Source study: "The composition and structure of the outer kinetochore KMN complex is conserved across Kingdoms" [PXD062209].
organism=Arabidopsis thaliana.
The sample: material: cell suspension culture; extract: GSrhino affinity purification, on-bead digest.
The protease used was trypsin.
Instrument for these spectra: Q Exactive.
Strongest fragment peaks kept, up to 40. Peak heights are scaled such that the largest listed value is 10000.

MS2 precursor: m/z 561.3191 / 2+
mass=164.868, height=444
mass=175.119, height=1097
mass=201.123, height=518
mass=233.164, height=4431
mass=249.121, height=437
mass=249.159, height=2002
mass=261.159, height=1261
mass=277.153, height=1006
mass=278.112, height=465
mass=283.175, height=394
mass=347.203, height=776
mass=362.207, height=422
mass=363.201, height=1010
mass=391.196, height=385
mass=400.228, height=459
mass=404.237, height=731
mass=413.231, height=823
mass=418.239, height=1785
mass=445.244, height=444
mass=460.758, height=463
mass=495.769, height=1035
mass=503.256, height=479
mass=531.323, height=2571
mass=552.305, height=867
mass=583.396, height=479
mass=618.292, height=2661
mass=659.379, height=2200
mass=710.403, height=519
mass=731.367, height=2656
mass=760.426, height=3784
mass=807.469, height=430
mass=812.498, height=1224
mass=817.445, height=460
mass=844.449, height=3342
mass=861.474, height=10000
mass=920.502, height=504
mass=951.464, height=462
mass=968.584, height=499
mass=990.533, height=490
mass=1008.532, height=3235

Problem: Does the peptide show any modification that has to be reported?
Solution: Nope.

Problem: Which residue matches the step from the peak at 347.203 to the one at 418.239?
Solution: The separation is 71.036, consistent with alanine (A) at residue mass 71.037.

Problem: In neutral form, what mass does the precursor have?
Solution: Taking the proton mass 1.00728 off the m/z and then multiplying by 2 gives 1120.624 Da.

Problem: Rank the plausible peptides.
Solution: IFTTQLATAR
Confidence: firm

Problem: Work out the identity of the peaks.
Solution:
y1	175.12
a2	233.16
int FT	249.12
b2	261.16
y3	347.20
b3	362.21
y4-H2O	400.23
y4	418.24
b4-H2O	445.24
y9-H2O 2+	495.77
y5	531.32
precursor-H2O 2+	552.31
y6	659.38
y7	760.43
y8-NH3	844.45
y8	861.47
y9-H2O	990.53
y9	1008.53